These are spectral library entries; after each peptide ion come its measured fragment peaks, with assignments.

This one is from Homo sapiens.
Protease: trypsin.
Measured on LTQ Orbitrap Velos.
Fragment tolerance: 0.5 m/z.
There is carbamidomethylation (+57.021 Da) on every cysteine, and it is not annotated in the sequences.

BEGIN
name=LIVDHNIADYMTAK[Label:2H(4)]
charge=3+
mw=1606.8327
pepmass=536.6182
| Product m/z | rel. int. | label |
| ----- | ----- | ----- |
| 199.08 | 6 | a2 |
| 227.09 | 6 | b2 |
| 280.96 | 2 |  |
| 298.86 | 1 |  |
| 389.30 | 8 |  |
| 390.22 | 1 |  |
| 403.27 | 3 | b7^2+ |
| 422.33 | 2 |  |
| 424.80 | 4 |  |
| 430.32 | 1 |  |
| 438.80 | 4 | b8^2+ |
| 496.34 | 3 | b9^2+ |
| 503.08 | 2 |  |
| 518.25 | 6 |  |
| 519.16 | 9 |  |
| 520.15 | 3 |  |
| 527.37 | 6 |  |
| 528.25 | 4 |  |
| 530.03 | 2 |  |
| 584.35 | 1 |  |
| 617.28 | 2 |  |
| 641.57 | 3 |  |
| 642.35 | 2 |  |
| 673.87 | 3 |  |
| 682.46 | 5 |  |
| 690.07 | 15 |  |
| 691.32 | 100 | y12^2+ |
| 692.20 | 10 |  |
| 732.21 | 7 | y6 |
| 733.22 | 2 | y6 isotope |
| 747.60 | 3 |  |
| 748.32 | 2 |  |
| 763.28 | 2 |  |
| 764.28 | 2 |  |
| 803.27 | 5 | y7 |
| 804.27 | 2 | y7 isotope |
| 805.31 | 1 |  |
END
Confidence: 99%

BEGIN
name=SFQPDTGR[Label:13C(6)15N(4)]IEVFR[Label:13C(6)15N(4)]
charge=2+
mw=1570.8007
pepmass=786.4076
| Product m/z | rel. int. | label |
| ----- | ----- | ----- |
| 431.25 | 13 | y3 |
| 477.10 | 6 |  |
| 490.33 | 3 |  |
| 499.29 | 100 | y8^2+ |
| 560.31 | 6 | y4 |
| 567.30 | 3 |  |
| 596.18 | 6 |  |
| 596.95 | 2 |  |
| 605.20 | 12 | y10^2+ |
| 605.90 | 6 |  |
| 651.54 | 8 |  |
| 660.63 | 7 |  |
| 661.43 | 3 |  |
| 669.51 | 4 | y11^2+ |
| 673.38 | 10 | y5 |
| 674.41 | 3 | y5 isotope |
| 755.53 | 3 |  |
| 763.69 | 4 |  |
| 764.53 | 8 |  |
| 768.52 | 8 |  |
| 769.51 | 3 |  |
| 771.18 | 6 |  |
| 777.19 | 13 | p-18^2+ |
| 777.97 | 7 |  |
| 878.50 | 5 | y7-18 |
| 899.40 | 3 | b8 |
| 934.52 | 3 |  |
| 979.52 | 4 | y8-18 |
| 997.56 | 5 | y8 |
| 1141.52 | 14 | b10 |
| 1142.60 | 8 | b10 isotope |
| 1146.58 | 6 |  |
| 1147.64 | 5 |  |
| 1190.63 | 4 |  |
| 1191.60 | 28 | y10-18 |
| 1192.58 | 13 |  |
| 1209.65 | 4 | y10 |
| 1240.73 | 3 | b11 |
| 1387.76 | 9 | b12 |
| 1388.70 | 6 | b12 isotope |
END
Confidence: 99%

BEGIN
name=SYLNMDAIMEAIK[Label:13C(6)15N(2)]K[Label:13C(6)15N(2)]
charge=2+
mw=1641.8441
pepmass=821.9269
| Product m/z | rel. int. | label |
| ----- | ----- | ----- |
| 604.43 | 21 | y5 |
| 609.30 | 19 | b5 |
| 630.48 | 18 |  |
| 640.15 | 47 |  |
| 658.29 | 18 |  |
| 675.03 | 18 |  |
| 688.47 | 19 |  |
| 696.71 | 98 |  |
| 697.34 | 22 | y12^2+ |
| 702.98 | 23 |  |
| 707.40 | 21 | b6-17 |
| 734.34 | 22 |  |
| 735.48 | 55 | y6 |
| 778.46 | 30 | y13^2+ |
| 789.57 | 32 |  |
| 803.23 | 76 |  |
| 804.19 | 100 |  |
| 805.34 | 38 |  |
| 812.14 | 84 |  |
| 813.24 | 34 |  |
| 848.49 | 34 | y7 |
| 891.49 | 15 |  |
| 908.50 | 19 | b8 |
| 918.89 | 23 |  |
| 919.57 | 51 | y8 |
| 942.09 | 34 |  |
| 942.99 | 15 |  |
| 944.39 | 16 |  |
| 945.89 | 34 |  |
| 991.54 | 18 |  |
| 994.54 | 18 |  |
| 1002.45 | 25 |  |
| 1033.41 | 29 |  |
| 1034.54 | 93 | y9 |
| 1053.87 | 22 |  |
| 1074.25 | 19 |  |
| 1165.57 | 50 | y10 |
| 1278.78 | 18 |  |
| 1279.69 | 53 | y11 |
| 1352.61 | 15 | b12 |
END
Confidence: 99%